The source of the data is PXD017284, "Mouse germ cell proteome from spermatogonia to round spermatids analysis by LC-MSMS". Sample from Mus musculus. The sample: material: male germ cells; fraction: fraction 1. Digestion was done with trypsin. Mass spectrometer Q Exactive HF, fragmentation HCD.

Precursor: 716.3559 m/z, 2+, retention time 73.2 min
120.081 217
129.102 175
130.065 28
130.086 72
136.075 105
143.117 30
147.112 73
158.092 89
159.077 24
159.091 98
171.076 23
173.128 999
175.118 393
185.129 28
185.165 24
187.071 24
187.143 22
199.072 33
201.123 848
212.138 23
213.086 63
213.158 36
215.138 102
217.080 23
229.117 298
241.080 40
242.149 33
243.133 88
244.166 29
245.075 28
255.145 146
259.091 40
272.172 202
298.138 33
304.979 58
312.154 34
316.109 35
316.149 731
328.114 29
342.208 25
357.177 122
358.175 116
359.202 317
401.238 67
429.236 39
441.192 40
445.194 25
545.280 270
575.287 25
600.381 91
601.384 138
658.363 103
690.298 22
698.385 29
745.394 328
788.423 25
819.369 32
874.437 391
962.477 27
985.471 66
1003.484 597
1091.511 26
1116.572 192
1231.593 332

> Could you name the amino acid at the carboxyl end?
R, that is, arginine.

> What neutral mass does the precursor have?
1430.697 Da, from (m/z − 1.00728) × 2.

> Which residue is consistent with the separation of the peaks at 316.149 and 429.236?
For a gap of 113.087, the match is leucine or isoleucine (L/I), with residue mass 113.084.

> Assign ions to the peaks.
175.118 y1 +R | 272.172 y2 +P | 359.202 y3 +S | 545.280 y4 +W | 658.363 y5 +I | 745.394 y6 +S | 874.437 y7 +E | 1003.484 y8 +E | 1116.572 y9 +I | 1231.593 y10 +D | 201.123 b2 +SL | 316.149 b3 +D | 429.236 b4 +I | 158.092 y1-NH3 | 255.145 y2-NH3 | 985.471 y8-H2O | 298.138 b3-H2O | 173.128 a2 | 401.238 a4 | 199.072 internal ES-H2O | 215.138 internal IE-CO | 217.080 internal ES | 229.117 internal LD | 241.080 internal EE-H2O | 243.133 internal IE | 259.091 internal EE | 159.091 immonium W

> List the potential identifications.
SLDIEESIWSPR
Est. probability: 99%

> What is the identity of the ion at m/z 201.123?
The identity of the m/z 201.123 peak is b2: the first 2 residues (SL), charge 1+.

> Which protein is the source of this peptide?
DNA replication ATP-dependent helicase/nuclease DNA2 (Dna2, Q6ZQJ5), residues 259 to 270.

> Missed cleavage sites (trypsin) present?
No missed cleavages.

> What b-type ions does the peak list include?
b2, b3 and b4.